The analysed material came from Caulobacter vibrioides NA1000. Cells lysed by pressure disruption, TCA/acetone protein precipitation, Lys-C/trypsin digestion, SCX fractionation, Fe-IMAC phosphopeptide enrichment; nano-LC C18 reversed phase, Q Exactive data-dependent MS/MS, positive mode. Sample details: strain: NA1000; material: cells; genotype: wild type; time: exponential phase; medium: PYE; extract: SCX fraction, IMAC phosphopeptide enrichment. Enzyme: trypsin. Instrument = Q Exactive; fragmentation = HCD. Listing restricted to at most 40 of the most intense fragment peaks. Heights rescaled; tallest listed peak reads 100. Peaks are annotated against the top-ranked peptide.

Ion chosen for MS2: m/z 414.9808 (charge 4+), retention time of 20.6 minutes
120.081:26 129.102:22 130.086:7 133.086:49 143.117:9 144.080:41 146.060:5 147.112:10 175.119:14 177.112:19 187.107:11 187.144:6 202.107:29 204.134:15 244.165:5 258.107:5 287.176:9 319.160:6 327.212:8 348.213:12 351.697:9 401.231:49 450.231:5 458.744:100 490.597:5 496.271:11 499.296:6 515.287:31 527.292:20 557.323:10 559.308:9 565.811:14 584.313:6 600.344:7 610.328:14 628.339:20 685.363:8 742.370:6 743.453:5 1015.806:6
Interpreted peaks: [(175.12, "y1"), (287.18, "y4(2+)"), (351.70, "y5(2+)"), (401.23, "y6(2+)"), (458.74, "y7(2+)"), (515.29, "y8(2+)"), (565.81, "y9(2+)"), (496.27, "y12(3+)"), (327.21, "b3"), (527.29, "b5"), (628.34, "b6"), (685.36, "y5-NH3"), (450.23, "y7-NH3(2+)"), (610.33, "b6-H2O"), (143.12, "a2"), (499.30, "a5"), (600.34, "a6")]
Top candidate: GLRAETLDVERLER
Est. probability: 99%
Elemental formula: C69H121N23O24 | Precursor error: -0.8 ppm | Bonds covered: 9 of 13 | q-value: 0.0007 | From protein: Putative acyl-CoA synthetase CCNA_01223 (CCNA_01223, A0A0H3C605) | Protein positions: 353-366 | Protein's organism: Caulobacter vibrioides | Observed mass: 1655.894 Da